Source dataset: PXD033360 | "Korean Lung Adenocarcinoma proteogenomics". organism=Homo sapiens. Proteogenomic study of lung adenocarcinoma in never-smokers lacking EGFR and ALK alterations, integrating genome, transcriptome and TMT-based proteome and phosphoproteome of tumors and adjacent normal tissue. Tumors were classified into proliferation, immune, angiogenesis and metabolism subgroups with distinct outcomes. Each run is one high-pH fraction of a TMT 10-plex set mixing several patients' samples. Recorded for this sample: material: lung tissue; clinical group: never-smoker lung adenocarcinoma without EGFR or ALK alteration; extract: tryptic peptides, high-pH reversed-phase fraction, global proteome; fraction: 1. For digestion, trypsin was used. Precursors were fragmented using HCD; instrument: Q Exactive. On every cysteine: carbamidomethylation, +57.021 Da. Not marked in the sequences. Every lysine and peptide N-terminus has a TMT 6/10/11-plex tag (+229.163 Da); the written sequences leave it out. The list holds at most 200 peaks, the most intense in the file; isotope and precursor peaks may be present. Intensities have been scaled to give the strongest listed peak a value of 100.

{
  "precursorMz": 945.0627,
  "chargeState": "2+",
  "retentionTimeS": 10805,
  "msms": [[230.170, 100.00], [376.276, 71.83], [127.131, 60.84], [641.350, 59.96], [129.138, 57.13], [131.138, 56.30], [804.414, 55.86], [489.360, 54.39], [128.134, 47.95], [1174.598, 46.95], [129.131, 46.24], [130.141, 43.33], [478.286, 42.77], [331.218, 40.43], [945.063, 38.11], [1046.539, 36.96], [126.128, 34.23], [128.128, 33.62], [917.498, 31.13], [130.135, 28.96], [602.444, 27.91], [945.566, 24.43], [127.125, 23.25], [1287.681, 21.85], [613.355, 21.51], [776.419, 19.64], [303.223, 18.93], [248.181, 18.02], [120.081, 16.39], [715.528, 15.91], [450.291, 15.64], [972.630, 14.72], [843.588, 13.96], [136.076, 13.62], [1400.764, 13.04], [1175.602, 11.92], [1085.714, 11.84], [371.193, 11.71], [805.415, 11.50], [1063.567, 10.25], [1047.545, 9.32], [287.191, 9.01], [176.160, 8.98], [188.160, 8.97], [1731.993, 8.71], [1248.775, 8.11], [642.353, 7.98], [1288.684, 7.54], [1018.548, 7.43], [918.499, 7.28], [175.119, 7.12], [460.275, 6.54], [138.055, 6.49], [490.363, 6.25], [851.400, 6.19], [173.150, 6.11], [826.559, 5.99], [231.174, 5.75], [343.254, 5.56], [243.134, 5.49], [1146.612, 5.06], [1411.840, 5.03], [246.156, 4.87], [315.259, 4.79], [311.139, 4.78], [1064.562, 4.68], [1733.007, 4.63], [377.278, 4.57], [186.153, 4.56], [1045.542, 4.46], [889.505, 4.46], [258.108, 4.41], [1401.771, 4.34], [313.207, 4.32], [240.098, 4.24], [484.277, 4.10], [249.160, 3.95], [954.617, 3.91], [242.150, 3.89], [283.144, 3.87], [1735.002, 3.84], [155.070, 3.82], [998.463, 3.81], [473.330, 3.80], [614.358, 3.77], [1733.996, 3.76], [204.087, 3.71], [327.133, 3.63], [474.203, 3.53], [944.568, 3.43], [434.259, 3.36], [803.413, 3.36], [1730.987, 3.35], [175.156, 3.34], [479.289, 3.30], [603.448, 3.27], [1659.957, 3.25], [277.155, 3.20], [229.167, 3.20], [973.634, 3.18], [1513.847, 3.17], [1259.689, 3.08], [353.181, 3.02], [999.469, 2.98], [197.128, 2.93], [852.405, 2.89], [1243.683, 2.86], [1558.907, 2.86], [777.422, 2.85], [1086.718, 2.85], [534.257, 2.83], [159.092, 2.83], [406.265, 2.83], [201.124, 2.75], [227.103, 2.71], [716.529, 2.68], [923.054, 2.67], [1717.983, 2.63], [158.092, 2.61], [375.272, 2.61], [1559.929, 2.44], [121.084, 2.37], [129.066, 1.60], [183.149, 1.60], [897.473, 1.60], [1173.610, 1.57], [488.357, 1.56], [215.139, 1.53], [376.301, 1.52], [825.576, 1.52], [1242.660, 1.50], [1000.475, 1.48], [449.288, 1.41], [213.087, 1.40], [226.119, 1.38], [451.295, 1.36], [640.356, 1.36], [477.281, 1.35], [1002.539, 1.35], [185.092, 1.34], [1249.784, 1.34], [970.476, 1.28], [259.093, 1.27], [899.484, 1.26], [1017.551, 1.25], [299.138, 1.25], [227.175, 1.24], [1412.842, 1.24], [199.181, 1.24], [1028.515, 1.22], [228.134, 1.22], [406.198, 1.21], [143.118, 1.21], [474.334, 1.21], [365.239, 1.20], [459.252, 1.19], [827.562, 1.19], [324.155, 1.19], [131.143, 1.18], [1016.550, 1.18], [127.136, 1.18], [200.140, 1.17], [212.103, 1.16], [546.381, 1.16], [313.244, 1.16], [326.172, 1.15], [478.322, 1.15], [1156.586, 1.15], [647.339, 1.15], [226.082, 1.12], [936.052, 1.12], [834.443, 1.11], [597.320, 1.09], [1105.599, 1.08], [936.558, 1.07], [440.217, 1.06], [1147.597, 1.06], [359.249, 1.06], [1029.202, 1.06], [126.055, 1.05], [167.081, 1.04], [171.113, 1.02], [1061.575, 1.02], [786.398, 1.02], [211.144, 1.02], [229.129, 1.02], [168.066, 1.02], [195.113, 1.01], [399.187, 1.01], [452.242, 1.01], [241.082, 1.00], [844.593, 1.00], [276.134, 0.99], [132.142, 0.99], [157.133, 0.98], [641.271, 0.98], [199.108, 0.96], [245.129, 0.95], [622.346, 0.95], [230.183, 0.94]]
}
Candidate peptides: {"TFYYLEQLILK": "99%"}
Calculated mass: 1888.1116 Da
Precursor error: -0.4 ppm
Intensity explained: 84%
Bonds covered: 10 of 10
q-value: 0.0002
Protein's organism: Homo sapiens
Identified fragments: 230.170 [cleaved tag]; 376.276 [y1]; 127.131 [tag reporter]; 641.350 [b3]; 129.138 [tag reporter]; 131.138 [tag reporter]; 804.414 [b4]; 489.360 [y2]; 128.134 [tag reporter]; 1174.598 [b7]; 129.131 [tag reporter]; 130.141 [tag reporter]; 478.286 [b2]; 331.218 [b1]; 945.063 [precursor²⁺]; 1046.539 [b6]; 126.128 [tag reporter]; 128.128 [tag reporter]; 917.498 [b5]; 130.135 [tag reporter]; 602.444 [y3]; 945.566 [precursor²⁺ M+1]; 127.125 [tag reporter]; 1287.681 [b8]; 613.355 [a3]; 776.419 [a4]; 303.223 [a1]; 120.081 [imm(F)]; 715.528 [y4]; 450.291 [a2]; 972.630 [y6]; 843.588 [y5]; 136.076 [imm(Y)]; 1400.764 [b9]; 1175.602 [b7 M+1]; 1085.714 [y7]; 371.193 [int. LEQ]; 805.415 [b4 M+1]; 1047.545 [b6 M+1]; 1248.775 [y8]; 642.353 [b3 M+1]; 1288.684 [b8 M+1]; 1018.548 [a6]; 918.499 [b5 M+1]; 460.275 [b2-H2O]; 490.363 [y2 M+1]; 826.559 [y5-NH3]; 231.174 [cleaved tag M+1]; 243.134 [int. LE]; 1411.840 [y9]; 311.139 [int. FY]; 377.278 [y1 M+1]; 889.505 [a5]; 258.108 [int. EQ]; 1401.771 [b9 M+1]; 240.098 [int. EQ-H2O]; 484.277 [int. LEQL]; 249.160 [int. YL-CO]; 954.617 [y6-H2O]; 242.150 [int. QL]; 283.144 [int. FY-CO]; 614.358 [a3 M+1]; 327.133 [int. YY]; 474.203 [int. FYY]; 479.289 [b2 M+1]; 603.448 [y3 M+1]; 277.155 [int. YL]; 973.634 [y6 M+1]; 1513.847 [b10]; 1259.689 [a8]; 353.181 [int. LEQ-H2O]; 1558.907 [y10]; 777.422 [a4 M+1]; 1086.718 [y7 M+1]; 534.257 [int. YLEQ]; 716.529 [y4 M+1]; 121.084 [imm(F) M+1]; 215.139 [int. LE-CO]; 451.295 [a2 M+1]; 1249.784 [y8 M+1]; 899.484 [b5-H2O]; 299.138 [int. YY-CO]; 227.175 [int. LI]; 1412.842 [y9 M+1]; 199.181 [int. LI-CO]; 406.198 [int. YLE]; 827.562 [y5-NH3 M+1]; 131.143 [tag reporter]; 127.136 [tag reporter]; 1156.586 [b7-H2O]; 936.052 [precursor-H2O²⁺]; 936.558 [precursor-H2O²⁺ M+1]; 440.217 [int. YYL]; 359.249 [y1-NH3]; 786.398 [b4-H2O]; 844.593 [y5 M+1]; 132.142 [tag reporter M+1]